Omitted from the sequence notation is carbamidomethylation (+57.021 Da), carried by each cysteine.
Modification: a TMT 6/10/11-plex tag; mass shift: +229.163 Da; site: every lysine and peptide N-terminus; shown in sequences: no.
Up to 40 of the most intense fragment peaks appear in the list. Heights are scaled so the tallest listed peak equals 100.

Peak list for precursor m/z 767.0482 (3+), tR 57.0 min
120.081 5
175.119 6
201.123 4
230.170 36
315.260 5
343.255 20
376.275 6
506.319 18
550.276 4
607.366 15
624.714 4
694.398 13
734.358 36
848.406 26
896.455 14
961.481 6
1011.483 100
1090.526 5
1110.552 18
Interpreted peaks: 175.119 (y1), 550.276 (y4), 734.358 (y6), 848.406 (y7), 961.481 (y8), 1090.526 (y9), 343.255 (b1), 506.319 (b2), 607.366 (b3), 694.398 (b4), 896.455 (b6), 1011.483 (b7), 1110.552 (b8), 315.260 (a1), 120.081 (imm. F), 230.170 (tag ion)
Sequences that fit:
1) LYTSSDDVVELNPSNFNR	secure, 99%
Mods: only the fixed ones | Calculated monoisotopic mass: 2298.1331 Da | Error: -4.5 ppm | Intensity explained: 96% | Cleavages seen: 13 of 17 | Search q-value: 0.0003 | Protein match: Protein disulfide-isomerase A6 (pdia6, Q803F3) | Location: 20-37 | Measured neutral mass: 2298.123 Da | Termini: one end was not made by the enzyme

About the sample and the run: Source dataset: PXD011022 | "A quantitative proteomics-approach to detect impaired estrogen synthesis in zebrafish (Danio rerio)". Biological source: Danio rerio. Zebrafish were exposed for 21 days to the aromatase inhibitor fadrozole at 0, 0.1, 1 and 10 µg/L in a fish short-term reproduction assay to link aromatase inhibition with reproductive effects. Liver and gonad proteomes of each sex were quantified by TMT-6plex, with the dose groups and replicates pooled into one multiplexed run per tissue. Sample details: material: testis; time: 21 days exposure. Enzymatic digestion was performed using trypsin. Measured on Q Exactive.